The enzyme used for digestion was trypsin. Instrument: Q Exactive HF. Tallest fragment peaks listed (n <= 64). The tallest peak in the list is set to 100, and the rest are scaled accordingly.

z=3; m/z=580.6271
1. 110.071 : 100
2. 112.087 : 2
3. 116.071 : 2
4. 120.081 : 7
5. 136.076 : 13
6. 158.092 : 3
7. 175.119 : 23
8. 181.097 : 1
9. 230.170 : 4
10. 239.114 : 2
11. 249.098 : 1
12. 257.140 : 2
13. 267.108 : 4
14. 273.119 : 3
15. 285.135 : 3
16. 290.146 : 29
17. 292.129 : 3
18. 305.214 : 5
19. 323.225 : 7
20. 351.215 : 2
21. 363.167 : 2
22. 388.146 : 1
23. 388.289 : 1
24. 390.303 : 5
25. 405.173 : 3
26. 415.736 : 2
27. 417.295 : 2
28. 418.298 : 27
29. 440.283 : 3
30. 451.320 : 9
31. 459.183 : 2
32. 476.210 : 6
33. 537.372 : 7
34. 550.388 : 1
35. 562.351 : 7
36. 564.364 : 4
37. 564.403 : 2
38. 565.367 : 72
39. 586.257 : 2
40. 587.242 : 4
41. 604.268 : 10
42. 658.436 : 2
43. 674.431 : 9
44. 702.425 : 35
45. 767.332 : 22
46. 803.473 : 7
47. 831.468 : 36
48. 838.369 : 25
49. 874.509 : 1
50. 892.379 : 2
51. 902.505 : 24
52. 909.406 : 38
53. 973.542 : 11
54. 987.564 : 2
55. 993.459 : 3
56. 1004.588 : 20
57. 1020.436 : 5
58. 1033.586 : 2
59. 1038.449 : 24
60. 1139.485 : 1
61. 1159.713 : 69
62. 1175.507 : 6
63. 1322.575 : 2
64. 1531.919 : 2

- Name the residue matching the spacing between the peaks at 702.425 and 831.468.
  The distance between the peaks is 129.043, which fits the residue mass of glutamate (E), 129.043.

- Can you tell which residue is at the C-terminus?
  Arginine, i.e. R.

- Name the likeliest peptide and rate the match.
  * [TMTpro]-LFHEAAYQADDR, 0.99

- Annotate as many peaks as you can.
  110.071 (imm(H)) | 112.087 (imm(R-NH3)) | 120.081 (imm(F)) | 136.076 (imm(Y)) | 158.092 (y1-NH3) | 175.119 (y1) | 239.114 (HE-CO internal) | 249.098 (HE-H2O internal) | 257.140 (FH-CO internal) | 267.108 (HE internal) | 273.119 (y2-NH3) | 285.135 (FH internal) | 290.146 (y2) | 292.129 (YQ internal) | 305.214 (whole tag) | 363.167 (AYQ internal) | 388.146 (y3-NH3) | 390.303 (a1) | 405.173 (y3) | 418.298 (b1) | 459.183 (y4-NH3) | 476.210 (y4) | 537.372 (a2) | 565.367 (b2) | 586.257 (y5-H2O) | 587.242 (y5-NH3) | 604.268 (y5) | 674.431 (a3) | 702.425 (b3) | 767.332 (y6) | 803.473 (a4) | 831.468 (b4) | 838.369 (y7) | 874.509 (a5) | 892.379 (y8-NH3) | 902.505 (b5) | 909.406 (y8) | 973.542 (b6) | 1020.436 (y9-H2O) | 1038.449 (y9) | 1175.507 (y10) | 1322.575 (y11)

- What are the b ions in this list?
  b1, b2, b3, b4, b5 and b6.